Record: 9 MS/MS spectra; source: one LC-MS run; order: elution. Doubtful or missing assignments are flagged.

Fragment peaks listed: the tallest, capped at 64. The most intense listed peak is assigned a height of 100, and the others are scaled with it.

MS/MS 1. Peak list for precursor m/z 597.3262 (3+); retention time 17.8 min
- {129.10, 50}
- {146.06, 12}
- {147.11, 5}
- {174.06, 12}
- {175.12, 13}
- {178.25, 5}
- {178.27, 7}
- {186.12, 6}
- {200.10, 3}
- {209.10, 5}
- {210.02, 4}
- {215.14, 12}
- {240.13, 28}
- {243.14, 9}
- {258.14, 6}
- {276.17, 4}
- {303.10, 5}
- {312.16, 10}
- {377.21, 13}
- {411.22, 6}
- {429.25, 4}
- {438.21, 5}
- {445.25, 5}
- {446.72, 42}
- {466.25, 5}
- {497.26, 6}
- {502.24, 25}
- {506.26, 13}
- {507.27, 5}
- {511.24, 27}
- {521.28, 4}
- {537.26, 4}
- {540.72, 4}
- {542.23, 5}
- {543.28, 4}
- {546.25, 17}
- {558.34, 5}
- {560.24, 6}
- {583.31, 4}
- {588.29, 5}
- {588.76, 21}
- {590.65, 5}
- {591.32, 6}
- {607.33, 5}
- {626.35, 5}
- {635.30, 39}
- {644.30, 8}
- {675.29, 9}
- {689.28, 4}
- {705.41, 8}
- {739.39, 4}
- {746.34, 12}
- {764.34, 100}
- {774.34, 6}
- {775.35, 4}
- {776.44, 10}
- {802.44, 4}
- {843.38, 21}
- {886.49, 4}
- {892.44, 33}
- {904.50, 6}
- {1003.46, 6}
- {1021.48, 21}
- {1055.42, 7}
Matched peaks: 175.12 y1, 445.25 y4, 558.34 y5, 705.41 y6, 776.44 y7, 904.50 y8, 521.28 y9 2+, 626.35 y11 2+, 186.12 b2, 507.27 b9 2+, 591.32 parent-NH3 3+
Sequences that fit:
1. GKTNHPLHQAFLQAAR via the M+1 peak, good, 90%
Intensity explained: 10%

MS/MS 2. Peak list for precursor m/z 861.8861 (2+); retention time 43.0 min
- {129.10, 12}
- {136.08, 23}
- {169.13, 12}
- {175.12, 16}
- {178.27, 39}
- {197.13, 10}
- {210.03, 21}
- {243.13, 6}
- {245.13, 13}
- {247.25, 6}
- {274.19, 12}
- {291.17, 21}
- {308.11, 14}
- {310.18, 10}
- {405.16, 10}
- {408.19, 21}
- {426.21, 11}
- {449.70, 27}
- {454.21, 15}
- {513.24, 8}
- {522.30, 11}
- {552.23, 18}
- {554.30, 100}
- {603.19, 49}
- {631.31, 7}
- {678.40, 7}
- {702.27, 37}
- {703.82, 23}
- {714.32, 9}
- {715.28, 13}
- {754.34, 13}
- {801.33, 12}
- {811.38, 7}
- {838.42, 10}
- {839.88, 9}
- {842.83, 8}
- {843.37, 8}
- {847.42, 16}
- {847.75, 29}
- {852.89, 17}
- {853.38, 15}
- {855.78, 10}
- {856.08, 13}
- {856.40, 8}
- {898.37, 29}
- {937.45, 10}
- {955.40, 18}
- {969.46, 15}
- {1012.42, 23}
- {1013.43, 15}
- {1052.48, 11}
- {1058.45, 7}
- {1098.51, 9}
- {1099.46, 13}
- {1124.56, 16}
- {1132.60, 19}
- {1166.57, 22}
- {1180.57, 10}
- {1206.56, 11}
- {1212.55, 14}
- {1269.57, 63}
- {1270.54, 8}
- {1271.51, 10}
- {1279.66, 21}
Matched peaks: 175.12 y1, 522.30 y4, 678.40 y6, 838.42 y7, 969.46 y8, 1098.51 y9, 1212.55 y10, 1269.57 y11, 703.82 y12 2+, 754.34 y13 2+, 454.21 b5, 852.89 parent-H2O 2+, 853.38 parent-NH3 2+, 136.08 imm. Y
Sequences that fit:
1. TGGTHGNEMC[Carbamidomethyl]GVYLAR, firm, 99%
Precursor error: -2.2 ppm
Intensity explained: 23%

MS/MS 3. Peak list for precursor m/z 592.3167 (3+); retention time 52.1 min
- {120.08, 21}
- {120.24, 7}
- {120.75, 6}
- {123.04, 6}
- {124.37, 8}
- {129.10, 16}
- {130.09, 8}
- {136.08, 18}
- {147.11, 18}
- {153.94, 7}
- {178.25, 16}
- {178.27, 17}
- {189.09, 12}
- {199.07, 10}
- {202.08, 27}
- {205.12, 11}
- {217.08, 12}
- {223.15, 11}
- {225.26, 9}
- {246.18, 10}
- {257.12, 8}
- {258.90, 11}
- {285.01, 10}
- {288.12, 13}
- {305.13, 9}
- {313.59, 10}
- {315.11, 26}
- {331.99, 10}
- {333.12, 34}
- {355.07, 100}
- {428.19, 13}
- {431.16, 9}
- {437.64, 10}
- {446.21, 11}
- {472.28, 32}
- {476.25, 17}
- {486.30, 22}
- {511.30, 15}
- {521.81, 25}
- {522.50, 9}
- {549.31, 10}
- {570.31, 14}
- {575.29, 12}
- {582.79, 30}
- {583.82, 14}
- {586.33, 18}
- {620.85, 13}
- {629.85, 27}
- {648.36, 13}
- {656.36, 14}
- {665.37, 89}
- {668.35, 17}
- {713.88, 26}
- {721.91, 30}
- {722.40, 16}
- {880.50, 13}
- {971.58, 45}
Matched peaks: 147.11 y1, 246.18 y2, 511.30 y4, 648.36 y5, 971.58 y8, 486.30 y8 2+, 521.81 y9 2+, 629.85 y11 2+, 665.37 y12 2+, 721.91 y13 2+, 202.08 b2, 333.12 b3, 446.21 b4, 129.10 y1-H2O, 130.09 y1-NH3, 656.36 y12-H2O 2+, 315.11 b3-H2O, 428.19 b4-H2O, 305.13 a3, 189.09 SE-CO internal, 199.07 SE-H2O internal, 217.08 SE internal, 288.12 ASE internal
Sequences that fit:
1. [Carbamyl]-GTMIASEAPLLHHQVK, fair, 80%

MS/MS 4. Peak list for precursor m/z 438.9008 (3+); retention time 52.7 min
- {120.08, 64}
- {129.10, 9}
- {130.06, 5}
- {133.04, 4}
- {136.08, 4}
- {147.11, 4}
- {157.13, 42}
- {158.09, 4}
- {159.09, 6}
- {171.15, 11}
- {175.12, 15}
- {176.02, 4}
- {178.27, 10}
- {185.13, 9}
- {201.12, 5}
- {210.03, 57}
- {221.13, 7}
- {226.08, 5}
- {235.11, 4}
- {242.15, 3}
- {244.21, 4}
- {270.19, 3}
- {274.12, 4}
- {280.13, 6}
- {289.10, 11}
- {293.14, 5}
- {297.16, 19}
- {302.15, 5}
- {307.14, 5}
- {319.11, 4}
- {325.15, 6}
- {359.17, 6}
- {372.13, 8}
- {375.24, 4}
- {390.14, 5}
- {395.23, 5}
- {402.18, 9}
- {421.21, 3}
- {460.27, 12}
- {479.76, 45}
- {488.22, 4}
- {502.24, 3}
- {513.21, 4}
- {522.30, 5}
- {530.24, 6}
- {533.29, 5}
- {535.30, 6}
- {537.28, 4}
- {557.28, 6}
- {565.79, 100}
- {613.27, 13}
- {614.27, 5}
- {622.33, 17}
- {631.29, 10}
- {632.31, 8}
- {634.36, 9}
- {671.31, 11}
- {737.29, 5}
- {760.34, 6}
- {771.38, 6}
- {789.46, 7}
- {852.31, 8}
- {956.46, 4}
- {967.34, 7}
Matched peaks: 175.12 y1, 460.27 y3, 632.31 y5, 479.76 y8 2+, 537.28 y9 2+, 565.79 y10 2+, 622.33 y11 2+, 185.13 b2, 242.15 b3, 158.09 y1-NH3, 557.28 y4-H2O, 771.38 y6-NH3, 157.13 a2, 159.09 imm. W
Sequences that fit:
1. ALGN[Deamidated]GLRGDVWR, firm, 99%
Precursor error: -2.6 ppm
Intensity explained: 40%

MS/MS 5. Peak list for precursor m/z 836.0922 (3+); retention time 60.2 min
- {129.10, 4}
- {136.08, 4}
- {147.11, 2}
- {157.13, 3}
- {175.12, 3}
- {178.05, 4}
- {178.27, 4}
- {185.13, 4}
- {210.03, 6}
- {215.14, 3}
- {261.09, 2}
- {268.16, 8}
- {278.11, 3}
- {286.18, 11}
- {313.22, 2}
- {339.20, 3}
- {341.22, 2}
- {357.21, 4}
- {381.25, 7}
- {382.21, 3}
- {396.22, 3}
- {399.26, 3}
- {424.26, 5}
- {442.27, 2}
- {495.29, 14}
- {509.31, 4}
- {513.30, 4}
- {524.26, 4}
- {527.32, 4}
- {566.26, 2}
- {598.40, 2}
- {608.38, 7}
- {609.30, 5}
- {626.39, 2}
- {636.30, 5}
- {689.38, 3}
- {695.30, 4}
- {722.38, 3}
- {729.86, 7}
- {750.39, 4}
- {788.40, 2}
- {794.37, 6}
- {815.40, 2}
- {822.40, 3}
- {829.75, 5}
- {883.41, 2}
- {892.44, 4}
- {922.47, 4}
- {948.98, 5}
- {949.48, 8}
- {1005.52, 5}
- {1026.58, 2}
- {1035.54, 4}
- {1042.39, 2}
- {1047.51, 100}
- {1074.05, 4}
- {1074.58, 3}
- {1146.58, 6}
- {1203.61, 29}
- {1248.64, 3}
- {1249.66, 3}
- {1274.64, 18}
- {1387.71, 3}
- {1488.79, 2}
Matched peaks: 175.12 y1, 566.26 y4, 695.30 y5, 794.37 y6, 922.47 y7, 1035.54 y8, 1248.64 y11, 892.44 y15 2+, 948.98 y16 2+, 1005.52 y17 2+, 1074.05 y18 2+, 788.40 y20 3+, 609.30 b6, 722.38 b7, 1488.79 y13-NH3, 829.75 parent-H2O 3+, 136.08 imm. Y, 949.48 y16 2+ isotope, 1249.66 y11 isotope
Sequences that fit:
1. AADTHLIDYEKGGVLKVEDFER via the M+1 peak, firm, 99%
Intensity explained: 19%

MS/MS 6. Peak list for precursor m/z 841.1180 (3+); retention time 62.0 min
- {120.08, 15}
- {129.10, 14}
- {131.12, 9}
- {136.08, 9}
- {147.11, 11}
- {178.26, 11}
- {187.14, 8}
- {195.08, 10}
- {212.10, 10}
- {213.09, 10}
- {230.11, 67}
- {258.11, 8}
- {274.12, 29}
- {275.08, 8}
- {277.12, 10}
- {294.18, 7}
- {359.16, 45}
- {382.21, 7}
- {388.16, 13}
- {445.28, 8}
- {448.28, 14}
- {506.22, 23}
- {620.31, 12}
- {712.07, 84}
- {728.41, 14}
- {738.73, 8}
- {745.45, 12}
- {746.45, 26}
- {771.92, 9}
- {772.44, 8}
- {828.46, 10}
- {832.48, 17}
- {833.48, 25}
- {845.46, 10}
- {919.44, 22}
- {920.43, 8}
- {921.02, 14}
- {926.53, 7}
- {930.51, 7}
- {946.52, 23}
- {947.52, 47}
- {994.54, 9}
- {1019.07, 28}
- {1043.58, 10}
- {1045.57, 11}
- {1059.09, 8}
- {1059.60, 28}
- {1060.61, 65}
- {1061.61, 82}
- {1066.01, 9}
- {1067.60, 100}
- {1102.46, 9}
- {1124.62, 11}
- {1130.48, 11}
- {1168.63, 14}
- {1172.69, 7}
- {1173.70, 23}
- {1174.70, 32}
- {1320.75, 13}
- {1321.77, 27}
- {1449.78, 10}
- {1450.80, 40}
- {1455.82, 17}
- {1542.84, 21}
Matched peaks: 147.11 y1, 445.28 y4, 1045.57 y9, 1455.82 y13, 728.41 y13 2+, 1542.84 y14, 771.92 y14 2+, 828.46 y15 2+, 921.02 y17 2+, 1019.07 y19 2+, 1067.60 y20 2+, 712.07 y20 3+, 1124.62 y21 2+, 274.12 b2, 388.16 b3, 129.10 y1-H2O, 1059.09 y20-NH3 2+, 294.18 PPV internal, 382.21 PVNA internal
Sequences that fit:
1. LC[Carbamidomethyl]NPPVNAISPTVITEVRN[Deamidated]GLQK, good, 85%
Precursor error: -1.9 ppm
Intensity explained: 32%

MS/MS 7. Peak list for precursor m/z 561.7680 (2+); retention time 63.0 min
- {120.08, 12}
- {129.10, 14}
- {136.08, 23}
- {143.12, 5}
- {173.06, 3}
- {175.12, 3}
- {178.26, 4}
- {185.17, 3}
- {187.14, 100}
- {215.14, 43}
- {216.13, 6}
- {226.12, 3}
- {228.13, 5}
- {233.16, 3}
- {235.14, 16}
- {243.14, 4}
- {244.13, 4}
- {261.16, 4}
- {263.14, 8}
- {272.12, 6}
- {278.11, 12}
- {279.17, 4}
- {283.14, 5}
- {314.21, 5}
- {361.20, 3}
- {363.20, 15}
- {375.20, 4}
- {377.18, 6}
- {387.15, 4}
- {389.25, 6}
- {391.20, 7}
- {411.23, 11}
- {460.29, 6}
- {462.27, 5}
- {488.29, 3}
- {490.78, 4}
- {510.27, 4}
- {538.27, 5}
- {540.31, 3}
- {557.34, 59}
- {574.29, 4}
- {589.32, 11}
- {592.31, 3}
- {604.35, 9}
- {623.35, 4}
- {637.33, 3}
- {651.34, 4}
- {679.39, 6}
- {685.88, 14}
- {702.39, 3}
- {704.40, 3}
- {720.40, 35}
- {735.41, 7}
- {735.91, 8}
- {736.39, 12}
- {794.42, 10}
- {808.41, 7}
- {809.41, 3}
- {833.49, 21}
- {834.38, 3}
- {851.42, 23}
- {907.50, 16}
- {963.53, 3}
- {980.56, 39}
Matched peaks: 175.12 y1, 361.20 y2, 589.32 y4, 736.39 y5, 851.42 y6, 173.06 b2, 272.12 b3, 387.15 b4, 834.38 y6-NH3, 244.13 a3, 120.08 imm. F
Sequences that fit:
1. DGVDFGK[Carbamyl]WR, tentative, 40%

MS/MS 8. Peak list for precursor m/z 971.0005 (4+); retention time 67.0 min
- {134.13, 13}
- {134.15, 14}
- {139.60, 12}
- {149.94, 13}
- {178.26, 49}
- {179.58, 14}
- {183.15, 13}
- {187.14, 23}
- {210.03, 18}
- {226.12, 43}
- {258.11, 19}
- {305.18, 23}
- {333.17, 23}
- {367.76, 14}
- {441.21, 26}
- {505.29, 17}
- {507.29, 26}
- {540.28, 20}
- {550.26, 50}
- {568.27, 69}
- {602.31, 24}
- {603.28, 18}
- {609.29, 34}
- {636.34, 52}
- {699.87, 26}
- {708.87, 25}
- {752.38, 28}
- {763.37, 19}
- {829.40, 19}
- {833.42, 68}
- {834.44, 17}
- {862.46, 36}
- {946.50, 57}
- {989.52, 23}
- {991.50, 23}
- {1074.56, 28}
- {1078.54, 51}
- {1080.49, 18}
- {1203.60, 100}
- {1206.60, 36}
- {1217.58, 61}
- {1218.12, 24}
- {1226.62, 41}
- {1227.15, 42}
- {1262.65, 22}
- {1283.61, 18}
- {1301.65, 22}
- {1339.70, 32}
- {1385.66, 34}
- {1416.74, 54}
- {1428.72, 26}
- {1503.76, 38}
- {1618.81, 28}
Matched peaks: 305.18 y3, 505.29 y5, 862.46 y8, 991.50 y9, 1078.54 y10, 1206.60 y11, 1416.74 y13, 708.87 y13 2+, 1503.76 y14, 752.38 y14 2+, 1226.62 y24 2+, 568.27 b5, 333.17 b6 2+, 833.42 b8, 946.50 b9, 1074.56 b10, 1203.60 b11, 602.31 b11 2+, 1428.72 b13, 763.37 b14 2+, 1301.65 y12-H2O, 699.87 y13-H2O 2+, 1218.12 y24-NH3 2+, 550.26 b5-H2O, 1283.61 b12-NH3, 540.28 a5, 226.12 PQ internal, 258.11 QE internal, 441.21 PAGSQ internal, 507.29 PPALQ internal, 636.34 PPALQE internal
Sequences that fit:
1. HTESLPPALQEPQPAGSQPLLANSPLQSETQQSLGTK via the M+1 peak, good, 85%
Intensity explained: 68%

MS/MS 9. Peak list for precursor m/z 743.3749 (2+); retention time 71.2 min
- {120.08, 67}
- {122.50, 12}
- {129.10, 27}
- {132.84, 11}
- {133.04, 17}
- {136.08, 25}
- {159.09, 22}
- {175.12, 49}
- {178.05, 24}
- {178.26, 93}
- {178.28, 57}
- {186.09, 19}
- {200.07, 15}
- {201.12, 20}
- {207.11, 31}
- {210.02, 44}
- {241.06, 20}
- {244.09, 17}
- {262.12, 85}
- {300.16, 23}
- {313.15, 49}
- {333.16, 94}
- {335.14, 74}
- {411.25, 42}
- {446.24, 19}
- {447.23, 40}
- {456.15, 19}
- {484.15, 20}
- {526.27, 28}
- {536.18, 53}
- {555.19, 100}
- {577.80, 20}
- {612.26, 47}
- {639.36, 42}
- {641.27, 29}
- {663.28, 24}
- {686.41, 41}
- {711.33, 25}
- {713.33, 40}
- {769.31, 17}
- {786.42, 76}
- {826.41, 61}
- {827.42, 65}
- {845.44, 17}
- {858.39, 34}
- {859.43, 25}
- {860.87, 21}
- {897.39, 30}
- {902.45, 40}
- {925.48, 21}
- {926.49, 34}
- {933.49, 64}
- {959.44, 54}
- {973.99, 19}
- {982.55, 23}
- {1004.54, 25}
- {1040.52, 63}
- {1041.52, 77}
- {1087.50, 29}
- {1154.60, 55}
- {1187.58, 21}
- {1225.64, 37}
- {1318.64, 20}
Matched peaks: 175.12 y1, 713.33 y6, 826.41 y7, 925.48 y8, 1040.52 y9, 262.12 b2, 333.16 b3, 446.24 b4, 120.08 imm. F, 1041.52 y9 isotope
Sequences that fit:
1. [Carbamyl]-AFALDVINSAHER, fair, 70%

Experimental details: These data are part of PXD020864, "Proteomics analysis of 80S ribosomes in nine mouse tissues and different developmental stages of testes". Sample organism: Mus musculus. 80S monosomes isolated; proteins extracted in urea buffer, trypsin digested, desalted on tC18 Sep-Pak; nanoLC (Easy-nLC 1200, PepMap C18 trap and 25 cm analytical column) coupled to Orbitrap Fusion Lumos. Conditions of this sample: material: kidney; time: adult; extract: 80S ribosome (monosome) proteins. Proteins were cut into peptides with trypsin. MS instrument: Orbitrap Fusion Lumos | fragmentation: HCD.